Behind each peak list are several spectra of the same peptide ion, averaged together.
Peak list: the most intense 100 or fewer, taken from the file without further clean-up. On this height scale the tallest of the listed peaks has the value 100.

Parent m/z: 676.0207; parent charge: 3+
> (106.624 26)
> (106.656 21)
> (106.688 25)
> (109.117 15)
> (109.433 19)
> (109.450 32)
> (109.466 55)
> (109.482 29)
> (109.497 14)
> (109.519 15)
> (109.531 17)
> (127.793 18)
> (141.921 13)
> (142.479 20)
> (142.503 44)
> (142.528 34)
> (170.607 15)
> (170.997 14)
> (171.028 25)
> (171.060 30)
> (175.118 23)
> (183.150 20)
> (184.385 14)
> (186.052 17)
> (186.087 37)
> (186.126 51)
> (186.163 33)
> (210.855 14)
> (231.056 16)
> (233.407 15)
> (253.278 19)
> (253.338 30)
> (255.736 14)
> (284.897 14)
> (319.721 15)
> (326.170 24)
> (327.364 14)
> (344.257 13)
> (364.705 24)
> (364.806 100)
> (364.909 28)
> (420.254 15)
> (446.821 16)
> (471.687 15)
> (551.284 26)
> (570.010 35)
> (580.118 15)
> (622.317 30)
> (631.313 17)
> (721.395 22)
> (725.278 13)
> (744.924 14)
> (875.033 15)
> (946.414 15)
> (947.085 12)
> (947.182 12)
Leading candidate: [iTRAQ8plex]-MDAVLVFPSMPEVMR
Conf.: 0.90
Molecular formula: C83[13C]7H148N21[15N]O24S3 | Theoretical neutral mass: 2025.0404 Da | Matched intensity: 10% | Bonds covered: 6 of 14 | Taxon: Arabidopsis thaliana | Order taken from the database: M1-D2, L5-F7, P8-M10, P11-M14
Ion assignments:
- y1, 175.118
- b2, 551.284
- b3, 622.317
- y5, 631.313
- b4, 721.395
- y8, 946.414

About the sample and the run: Origin (species): Arabidopsis thaliana. Spectra were acquired by HCD fragmentation.